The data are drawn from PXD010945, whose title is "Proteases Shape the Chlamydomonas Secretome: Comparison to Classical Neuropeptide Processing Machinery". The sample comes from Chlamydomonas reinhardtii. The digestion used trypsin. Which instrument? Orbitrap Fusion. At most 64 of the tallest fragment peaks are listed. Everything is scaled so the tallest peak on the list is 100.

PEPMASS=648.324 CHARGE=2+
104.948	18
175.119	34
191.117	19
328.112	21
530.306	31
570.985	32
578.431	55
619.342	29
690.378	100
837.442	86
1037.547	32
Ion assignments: y6 = 690.378; y7 = 837.442; y1 = 175.119; y9 = 1037.547; y5 = 619.342; b3-H2O = 328.112
Best hit: EESLFATTLER
Estimated confidence: high
Chemical formula: C56H90N14O21
Intensity explained: 66%
Backbone bonds with an ion: 5 of 10
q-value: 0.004
Protein match: Alanine--tRNA ligase (CHLRE_08g368900v5, A0A2K3DH31)
Location: 433-443
Taxon: Chlamydomonas reinhardtii
Neutral mass: 1294.633 Da
Order not fixed by the main ion series: S3-L4, T7-E10